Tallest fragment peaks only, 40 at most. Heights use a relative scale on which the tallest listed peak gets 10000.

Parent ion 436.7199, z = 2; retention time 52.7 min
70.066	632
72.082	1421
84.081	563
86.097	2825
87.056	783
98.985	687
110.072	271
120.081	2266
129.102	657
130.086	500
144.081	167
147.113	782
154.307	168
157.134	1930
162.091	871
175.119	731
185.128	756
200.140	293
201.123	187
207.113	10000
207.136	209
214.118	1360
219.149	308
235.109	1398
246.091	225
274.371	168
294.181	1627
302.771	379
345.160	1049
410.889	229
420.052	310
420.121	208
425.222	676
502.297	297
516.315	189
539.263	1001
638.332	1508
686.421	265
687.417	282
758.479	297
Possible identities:
- SFVNMFK (99%)
Mods: none | Error: -1.1 ppm | Share of listed intensity explained: 67% | Bonds covered: 5 of 6 | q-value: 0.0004 | Protein: Uncharacterized protein, isoform A (CG5134, E1JGK8) | Protein positions: 59-65 | Order not shown by the fragments: S1-F2
Matched peaks:
70.066	632 "?"
72.082	1421 "imm. V"
84.081	563 "imm. K-NH3"
86.097	2825 "?"
87.056	783 "imm. N"
98.985	687 "?"
110.072	271 "?"
120.081	2266 "imm. F"
129.102	657 "y1-H2O"
130.086	500 "y1-NH3"
144.081	167 "?"
147.113	782 "y1"
154.307	168 "?"
157.134	1930 "?"
162.091	871 "?"
175.119	731 "?"
185.128	756 "?"
200.140	293 "?"
201.123	187 "?"
207.113	10000 "a2"
207.136	209 "?"
214.118	1360 "int(VN)"
219.149	308 "?"
235.109	1398 "b2"
246.091	225 "int(NM)"
274.371	168 "?"
294.181	1627 "y2"
302.771	379 "?"
345.160	1049 "int(VNM)"
410.889	229 "?"
420.052	310 "?"
420.121	208 "?"
425.222	676 "y3"
502.297	297 "?"
516.315	189 "?"
539.263	1001 "y4"
638.332	1508 "y5"
686.421	265 "?"
687.417	282 "?"
758.479	297 "?"

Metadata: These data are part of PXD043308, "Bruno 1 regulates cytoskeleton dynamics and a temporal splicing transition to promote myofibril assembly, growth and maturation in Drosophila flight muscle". Source species: Drosophila melanogaster. Sample conditions: material: flight muscle. Digestion of the proteins employed trypsin. Instrument: Q Exactive HF; fragmentation: HCD.